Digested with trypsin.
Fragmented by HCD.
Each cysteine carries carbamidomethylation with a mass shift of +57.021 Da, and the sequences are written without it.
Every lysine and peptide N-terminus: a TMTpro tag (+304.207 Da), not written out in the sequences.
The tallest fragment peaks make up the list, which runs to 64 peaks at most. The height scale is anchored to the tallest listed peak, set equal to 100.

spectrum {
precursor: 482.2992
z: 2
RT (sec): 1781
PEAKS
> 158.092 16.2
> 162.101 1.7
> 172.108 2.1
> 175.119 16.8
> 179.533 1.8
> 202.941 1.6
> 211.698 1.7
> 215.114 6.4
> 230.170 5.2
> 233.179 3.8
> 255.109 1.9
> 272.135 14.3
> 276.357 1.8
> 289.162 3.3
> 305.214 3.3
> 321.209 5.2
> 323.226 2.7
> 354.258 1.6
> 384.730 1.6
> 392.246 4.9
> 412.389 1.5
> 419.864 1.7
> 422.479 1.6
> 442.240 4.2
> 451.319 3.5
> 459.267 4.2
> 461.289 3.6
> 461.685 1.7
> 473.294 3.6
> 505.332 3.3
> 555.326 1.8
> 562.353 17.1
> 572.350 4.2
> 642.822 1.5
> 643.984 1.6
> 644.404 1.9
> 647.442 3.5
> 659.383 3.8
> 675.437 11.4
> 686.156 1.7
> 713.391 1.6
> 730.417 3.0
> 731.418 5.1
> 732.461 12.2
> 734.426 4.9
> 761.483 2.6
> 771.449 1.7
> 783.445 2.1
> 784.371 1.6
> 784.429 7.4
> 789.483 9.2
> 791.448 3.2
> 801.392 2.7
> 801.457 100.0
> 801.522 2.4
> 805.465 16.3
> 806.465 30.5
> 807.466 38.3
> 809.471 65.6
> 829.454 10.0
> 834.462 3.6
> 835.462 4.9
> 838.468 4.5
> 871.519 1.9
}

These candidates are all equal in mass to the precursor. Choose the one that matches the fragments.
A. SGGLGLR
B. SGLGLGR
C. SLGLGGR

Candidate C, SLGLGGR. Matched b and y ions per candidate: 4 for A, 6 for B and 10 for C.

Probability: 98%
Assigned peaks:
562.353 b3
175.119 y1
158.092 y1-NH3
272.135 y3-NH3
732.461 b5
675.437 b4
789.483 b6
215.114 y2-NH3
392.246 b1
459.267 y5
572.350 y6
442.240 y5-NH3
473.294 precursor-H2O++
647.442 a4
289.162 y3
505.332 b2
305.214 whole tag
761.483 a6
555.326 y6-NH3